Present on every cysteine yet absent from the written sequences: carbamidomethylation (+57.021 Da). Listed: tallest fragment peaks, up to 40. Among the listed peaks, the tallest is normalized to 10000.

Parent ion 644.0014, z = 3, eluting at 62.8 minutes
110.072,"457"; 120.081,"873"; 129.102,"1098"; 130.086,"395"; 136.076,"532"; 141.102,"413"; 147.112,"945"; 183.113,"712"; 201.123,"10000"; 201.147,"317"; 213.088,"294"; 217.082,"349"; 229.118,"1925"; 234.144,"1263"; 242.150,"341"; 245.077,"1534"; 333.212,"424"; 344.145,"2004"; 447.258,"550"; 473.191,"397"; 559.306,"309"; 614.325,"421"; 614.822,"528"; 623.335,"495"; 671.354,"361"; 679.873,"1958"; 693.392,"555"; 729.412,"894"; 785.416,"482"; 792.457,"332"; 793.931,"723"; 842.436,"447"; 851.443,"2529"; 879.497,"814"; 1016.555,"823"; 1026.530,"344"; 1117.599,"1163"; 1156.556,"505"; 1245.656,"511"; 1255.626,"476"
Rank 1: DLDEVLQTHSVFVNVSK [99%]
Monoisotopic mass: 1928.9844 Da | Error: -1.0 ppm | Backbone bonds with an ion: 14 of 16 | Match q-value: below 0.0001
Assignments: 147.112 -> y1, 234.144 -> y2, 333.212 -> y3, 447.258 -> y4, 693.392 -> y6, 792.457 -> y7, 879.497 -> y8, 1016.555 -> y9, 1117.599 -> y10, 559.306 -> y10^2, 1245.656 -> y11, 623.335 -> y11^2, 679.873 -> y12^2, 729.412 -> y13^2, 793.931 -> y14^2, 851.443 -> y15^2, 229.118 -> b2, 344.145 -> b3, 473.191 -> b4, 129.102 -> y1-H2O, 130.086 -> y1-NH3, 614.325 -> y11-H2O^2, 614.822 -> y11-NH3^2, 671.354 -> y12-NH3^2, 785.416 -> y14-NH3^2, 842.436 -> y15-H2O^2, 201.123 -> a2, 217.082 -> internal DE-CO, 242.150 -> internal LQ, 245.077 -> internal DE, 110.072 -> Imm-H, 120.081 -> Imm-F

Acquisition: Species listed for the study: Homo sapiens and Mus musculus. The protease used was trypsin. Fragmentation | HCD.